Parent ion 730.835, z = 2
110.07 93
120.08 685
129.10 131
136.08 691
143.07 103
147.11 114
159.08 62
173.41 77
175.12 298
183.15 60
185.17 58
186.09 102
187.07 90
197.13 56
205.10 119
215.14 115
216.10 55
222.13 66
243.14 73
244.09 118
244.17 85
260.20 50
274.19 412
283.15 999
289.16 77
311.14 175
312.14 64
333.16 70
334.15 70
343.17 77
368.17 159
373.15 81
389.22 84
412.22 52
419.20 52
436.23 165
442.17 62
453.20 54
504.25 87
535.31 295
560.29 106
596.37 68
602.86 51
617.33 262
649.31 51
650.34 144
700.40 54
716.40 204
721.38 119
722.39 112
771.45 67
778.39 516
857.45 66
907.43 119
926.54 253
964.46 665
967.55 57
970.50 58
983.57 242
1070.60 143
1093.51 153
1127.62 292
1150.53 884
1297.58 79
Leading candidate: YFGEGEGADVFNR
P(correct): 99%
Competing matches: none in contention
Calculated monoisotopic mass: 1459.6368 Da
Bonds covered: 12 of 12
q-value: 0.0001
Stretches of unproven order: none
What each peak is: Imm-F 120.08 | Imm-Y 136.08 | internal GE-CO 159.08 | y1 175.12 | internal GE 187.07 | internal GEG 244.09 | a2 283.15 | y2 289.16 | b2 311.14 | internal FGE 334.15 | internal GADV 343.17 | b3 368.17 | y3-NH3 419.20 | y3 436.23 | y4 535.31 | y12^2+ 649.31 | y5 650.34 | y6 721.38 | y7 778.39 | y8 907.43 | y9 964.46 | y10 1093.51 | y11 1150.53 | y12 1297.58
Probable second peptide in the scan: FGQGSGPIVLDDVR/2 at m/z 730.39, with b2 205.10 | y2 274.19 | b3 333.16 | y3 389.22 | y4 504.25 | y5 617.33 | y8 926.54 | y9 983.57 | y10 1070.60 | y11 1127.62

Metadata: Cleavage enzyme: trypsin. The spectra come from Orbitrap Fusion, and fragmentation was by HCD.